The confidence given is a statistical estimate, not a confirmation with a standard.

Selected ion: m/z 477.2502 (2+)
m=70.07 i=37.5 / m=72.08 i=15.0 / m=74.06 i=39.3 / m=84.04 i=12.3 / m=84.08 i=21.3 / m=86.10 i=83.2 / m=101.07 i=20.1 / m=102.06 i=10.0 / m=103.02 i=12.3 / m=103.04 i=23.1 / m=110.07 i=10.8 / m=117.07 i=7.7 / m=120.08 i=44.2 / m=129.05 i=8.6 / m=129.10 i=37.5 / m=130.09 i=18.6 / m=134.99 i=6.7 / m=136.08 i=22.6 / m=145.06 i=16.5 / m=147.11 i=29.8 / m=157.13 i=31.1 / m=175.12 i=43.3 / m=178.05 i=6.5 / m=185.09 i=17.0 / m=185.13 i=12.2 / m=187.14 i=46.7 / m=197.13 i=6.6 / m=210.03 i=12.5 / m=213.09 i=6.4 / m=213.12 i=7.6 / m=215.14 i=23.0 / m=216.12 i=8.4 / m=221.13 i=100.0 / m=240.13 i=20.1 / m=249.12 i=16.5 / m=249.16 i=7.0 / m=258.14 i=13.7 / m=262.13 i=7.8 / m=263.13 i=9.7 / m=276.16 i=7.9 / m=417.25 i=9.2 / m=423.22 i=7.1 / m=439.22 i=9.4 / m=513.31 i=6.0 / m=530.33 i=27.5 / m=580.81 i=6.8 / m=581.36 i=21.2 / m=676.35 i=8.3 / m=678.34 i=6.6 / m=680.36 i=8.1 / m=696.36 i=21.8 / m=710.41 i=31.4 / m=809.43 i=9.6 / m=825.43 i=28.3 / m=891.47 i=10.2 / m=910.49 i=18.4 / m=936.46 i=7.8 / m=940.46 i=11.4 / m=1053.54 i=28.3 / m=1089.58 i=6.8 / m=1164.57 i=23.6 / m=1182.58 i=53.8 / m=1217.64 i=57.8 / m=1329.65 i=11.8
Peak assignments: 129.10: y1-H2O, 147.11: y1, 136.08: imm(Y), 696.36: y5, 84.08: imm(K-NH3), 240.13: b2-H2O, 130.09: y1-NH3, 258.14: b2, 84.04: imm(E-H2O), 102.06: imm(E), 439.22: y3, 276.16: y2, 678.34: b5
Match: KEEKYEK, 0.90
Chemical formula: C42H68N10O15
Precursor mass error: -0.7 ppm
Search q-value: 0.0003
Protein match: Midasin (CHLRE_03g161800v5, A0A2K3DWG3)
Protein's organism: Chlamydomonas reinhardtii
Residues the ladder does not order: K1-E2, E3-K4

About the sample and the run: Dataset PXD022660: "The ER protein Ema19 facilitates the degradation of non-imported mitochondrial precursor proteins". Organisms in this study: Chlamydomonas reinhardtii and Saccharomyces cerevisiae. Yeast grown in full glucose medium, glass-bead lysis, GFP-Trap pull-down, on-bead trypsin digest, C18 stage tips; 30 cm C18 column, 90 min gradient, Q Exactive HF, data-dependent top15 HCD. Experimental condition: material: cell lysate; medium: full medium with 2% glucose; extract: GFP-Trap co-immunoprecipitation, on-bead tryptic digest. The digest was prepared with trypsin. Mass spectrometer: Q Exactive HF. These are deconvoluted peaks, so an ion of higher charge, the precursor included, can appear at its 1+ m/z.